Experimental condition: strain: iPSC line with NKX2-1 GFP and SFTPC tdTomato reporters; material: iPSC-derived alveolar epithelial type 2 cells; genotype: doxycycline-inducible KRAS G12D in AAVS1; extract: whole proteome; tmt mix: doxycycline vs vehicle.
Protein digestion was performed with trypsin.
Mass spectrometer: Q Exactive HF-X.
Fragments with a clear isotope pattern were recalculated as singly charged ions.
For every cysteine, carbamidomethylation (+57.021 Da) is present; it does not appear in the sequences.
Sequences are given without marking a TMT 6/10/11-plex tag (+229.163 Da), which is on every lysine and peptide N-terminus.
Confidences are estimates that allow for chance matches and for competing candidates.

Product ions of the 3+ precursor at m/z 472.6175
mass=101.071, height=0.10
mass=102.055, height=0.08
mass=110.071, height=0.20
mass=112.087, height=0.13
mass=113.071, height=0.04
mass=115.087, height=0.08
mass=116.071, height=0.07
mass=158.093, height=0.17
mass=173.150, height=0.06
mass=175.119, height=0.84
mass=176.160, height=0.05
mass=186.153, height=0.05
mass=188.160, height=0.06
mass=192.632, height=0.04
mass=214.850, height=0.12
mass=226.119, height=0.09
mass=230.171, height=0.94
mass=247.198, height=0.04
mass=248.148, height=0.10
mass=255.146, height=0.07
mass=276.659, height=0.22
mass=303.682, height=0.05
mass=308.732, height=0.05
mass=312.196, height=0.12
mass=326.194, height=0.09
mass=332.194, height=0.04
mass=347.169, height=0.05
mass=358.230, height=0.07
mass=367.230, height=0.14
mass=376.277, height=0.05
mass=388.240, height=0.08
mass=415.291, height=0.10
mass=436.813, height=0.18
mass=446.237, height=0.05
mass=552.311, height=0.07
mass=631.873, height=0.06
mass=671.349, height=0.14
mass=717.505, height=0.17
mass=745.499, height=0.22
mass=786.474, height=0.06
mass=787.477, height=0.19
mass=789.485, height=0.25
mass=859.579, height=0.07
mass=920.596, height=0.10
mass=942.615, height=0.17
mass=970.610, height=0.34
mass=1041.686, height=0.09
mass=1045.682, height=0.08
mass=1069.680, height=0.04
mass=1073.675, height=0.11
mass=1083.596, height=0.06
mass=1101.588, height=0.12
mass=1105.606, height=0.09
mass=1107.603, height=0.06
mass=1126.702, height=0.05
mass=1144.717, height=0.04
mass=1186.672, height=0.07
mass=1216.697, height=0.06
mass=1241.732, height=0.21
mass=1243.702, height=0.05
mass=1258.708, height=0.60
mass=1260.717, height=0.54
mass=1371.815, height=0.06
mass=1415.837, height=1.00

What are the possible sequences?
GKTPQVGDR (prob. 95%)

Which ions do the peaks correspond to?
101.07 Imm-Q, 112.09 Imm-R-NH3, 158.09 y1-NH3, 175.12 y1, 230.17 cleaved tag, 347.17 y3, 446.24 y4, 671.35 y6, 717.51 a3, 745.50 b3, 942.62 a5, 970.61 b5, 1041.69 a6, 1069.68 b6, 1126.70 b7, 1241.73 b8, 1415.84 p

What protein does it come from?
Cell division cycle and apoptosis regulator protein 1 (CCAR1, Q8IX12), residues 177 to 185.